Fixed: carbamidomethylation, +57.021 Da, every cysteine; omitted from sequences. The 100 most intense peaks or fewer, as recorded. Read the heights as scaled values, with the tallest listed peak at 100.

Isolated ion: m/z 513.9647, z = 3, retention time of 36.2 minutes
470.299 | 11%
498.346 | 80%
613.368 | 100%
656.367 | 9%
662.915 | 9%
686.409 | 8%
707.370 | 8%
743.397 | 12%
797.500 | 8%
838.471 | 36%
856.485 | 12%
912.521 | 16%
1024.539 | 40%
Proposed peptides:
#1 ESGLKLDLADLPIR | 0.90
Mods: none | Molecular formula: C68H118N18O22 | Calculated mass: 1538.8668 Da | Precursor error: +3.5 ppm | Explained intensity: 91% | Backbone bonds with an ion: 5 of 13 | Precursor neutral mass: 1538.872 Da
Peak assignments: LKLD internal = 470.299, y4 = 498.346, y5 = 613.368, b7 = 743.397, y7 = 797.500, b8-18 = 838.471, b8 = 856.485, y8 = 912.521, b10-18 = 1024.539

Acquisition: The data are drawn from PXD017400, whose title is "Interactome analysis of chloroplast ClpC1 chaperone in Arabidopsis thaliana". Derived from Arabidopsis thaliana. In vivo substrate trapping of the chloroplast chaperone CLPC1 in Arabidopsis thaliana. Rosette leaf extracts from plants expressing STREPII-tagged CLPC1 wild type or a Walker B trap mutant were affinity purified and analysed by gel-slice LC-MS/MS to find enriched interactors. Digest: trypsin. The instrument in this experiment was Q Exactive.